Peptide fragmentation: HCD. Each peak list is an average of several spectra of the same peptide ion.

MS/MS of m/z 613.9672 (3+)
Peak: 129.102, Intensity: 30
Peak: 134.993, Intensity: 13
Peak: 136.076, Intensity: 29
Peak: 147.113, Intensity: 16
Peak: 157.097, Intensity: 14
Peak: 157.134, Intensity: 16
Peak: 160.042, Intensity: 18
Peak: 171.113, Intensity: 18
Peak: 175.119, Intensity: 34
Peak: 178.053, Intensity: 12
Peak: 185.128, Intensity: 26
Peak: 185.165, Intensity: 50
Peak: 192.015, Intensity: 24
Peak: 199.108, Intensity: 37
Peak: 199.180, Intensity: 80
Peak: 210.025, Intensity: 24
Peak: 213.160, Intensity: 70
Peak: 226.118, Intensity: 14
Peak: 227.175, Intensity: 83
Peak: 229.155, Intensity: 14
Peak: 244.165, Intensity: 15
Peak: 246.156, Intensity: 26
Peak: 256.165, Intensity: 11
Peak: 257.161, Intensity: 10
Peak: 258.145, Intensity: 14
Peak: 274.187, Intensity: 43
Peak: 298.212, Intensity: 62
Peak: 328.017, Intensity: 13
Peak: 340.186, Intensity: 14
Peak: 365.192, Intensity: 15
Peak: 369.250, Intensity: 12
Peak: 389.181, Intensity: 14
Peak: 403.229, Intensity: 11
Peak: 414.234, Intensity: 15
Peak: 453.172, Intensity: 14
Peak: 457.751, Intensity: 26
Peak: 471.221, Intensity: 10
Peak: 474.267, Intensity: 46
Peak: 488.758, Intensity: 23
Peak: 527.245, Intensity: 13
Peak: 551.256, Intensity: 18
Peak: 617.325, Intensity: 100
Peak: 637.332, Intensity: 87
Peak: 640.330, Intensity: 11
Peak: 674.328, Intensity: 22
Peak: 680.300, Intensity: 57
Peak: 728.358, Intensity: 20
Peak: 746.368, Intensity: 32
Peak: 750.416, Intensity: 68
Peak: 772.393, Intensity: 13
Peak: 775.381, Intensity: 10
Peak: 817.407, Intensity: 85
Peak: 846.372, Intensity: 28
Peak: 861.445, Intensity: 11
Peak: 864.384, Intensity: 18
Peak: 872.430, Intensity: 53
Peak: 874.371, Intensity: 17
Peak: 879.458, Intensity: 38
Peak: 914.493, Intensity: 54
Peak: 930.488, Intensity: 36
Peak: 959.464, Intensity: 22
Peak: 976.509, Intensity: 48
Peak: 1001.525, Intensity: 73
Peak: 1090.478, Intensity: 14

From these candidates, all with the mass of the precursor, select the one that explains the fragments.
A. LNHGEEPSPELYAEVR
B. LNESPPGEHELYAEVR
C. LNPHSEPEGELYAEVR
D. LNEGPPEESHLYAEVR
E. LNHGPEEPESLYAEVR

Option: A; peptide: LNHGEEPSPELYAEVR. b and y ion matches: 15 for A, 8 for B, 9 for C, 7 for D and 10 for E.

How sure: 0.99
Annotated peaks:
m/z 175.119: y1
m/z 274.187: y2
m/z 403.229: y3
m/z 474.267: y4
m/z 637.332: y5
m/z 750.416: y6
m/z 879.458: y7
m/z 976.509: y8
m/z 488.758: y8 2+
m/z 365.192: b3
m/z 551.256: b5
m/z 680.300: b6
m/z 389.181: b7 2+
m/z 864.384: b8
m/z 1090.478: b10
m/z 257.161: y2-NH3
m/z 861.445: y7-H2O
m/z 846.372: b8-H2O
m/z 340.186: internal-PEL
m/z 453.172: internal-HGEE
m/z 136.076: imm(Y)